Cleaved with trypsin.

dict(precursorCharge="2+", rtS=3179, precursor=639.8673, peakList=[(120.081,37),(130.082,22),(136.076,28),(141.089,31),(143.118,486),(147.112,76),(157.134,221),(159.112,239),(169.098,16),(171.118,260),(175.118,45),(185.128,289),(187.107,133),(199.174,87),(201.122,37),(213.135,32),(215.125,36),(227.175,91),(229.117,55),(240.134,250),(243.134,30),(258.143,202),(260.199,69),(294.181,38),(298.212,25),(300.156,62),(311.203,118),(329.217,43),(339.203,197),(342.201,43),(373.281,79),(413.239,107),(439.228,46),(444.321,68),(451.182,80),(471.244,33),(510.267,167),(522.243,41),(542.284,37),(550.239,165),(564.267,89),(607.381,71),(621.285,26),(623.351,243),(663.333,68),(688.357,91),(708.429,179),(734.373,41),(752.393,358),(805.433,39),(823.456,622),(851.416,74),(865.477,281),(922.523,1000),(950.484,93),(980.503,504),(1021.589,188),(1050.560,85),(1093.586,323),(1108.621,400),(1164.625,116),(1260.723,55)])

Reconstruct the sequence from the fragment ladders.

With m/z 639.8673 and charge 2+, the precursor has a neutral mass of 1277.720 Da.

In the y series, reading runs from the C-terminus and begins at water plus a proton (19.018):
y1 147.112: +128.094 = K
y2 260.199: +113.087 = L/I
y3 373.281: +113.082 = L/I
y4 444.321: +71.040 = A
y5 607.381: +163.060 = Y
y6 708.429: +101.048 = T
y7 823.456: +115.027 = D
y8 922.523: +99.067 = V
y9 1021.589: +99.066 = V
y10 1108.621: +87.032 = S
From the last y ion to the whole peptide (MH+): 170.11 = possibly A + V, or G + L/I (order not shown)

What the steps support is {170.11}SVVDTYALLK; they leave the rest open. Each L may be isoleucine.

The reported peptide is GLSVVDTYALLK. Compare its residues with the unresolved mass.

- GL: calculated 170.106, observed 170.11
Whole peptide: calculated 1277.723 Da, measured 1277.720.

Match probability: 0.99
Identified fragments: y8 922.523, y7 823.456, a2 143.118, y10 1108.621, b3-H2O 240.134, int SV-CO 159.112, b3 258.143, b4-H2O 339.203, y9 1021.589, y6 708.429, int SV 187.107, int LL 227.175, int DTYA 451.182, y3 373.281, y1 147.112, y5 607.381, y2 260.199, y4 444.321, y7-H2O 805.433, int LS 201.122, imm Y 136.076, int SV-H2O 169.098
Probably mixed in: LALDIEIATYR, 2+, precursor 639.36. Ions: y1 175.118, b2 185.128, b3 298.212, b4 413.239, y3 439.228, y4 510.267, y5 623.351, y6 752.393, y7 865.477, y8 980.503, y9 1093.586, y10 1164.625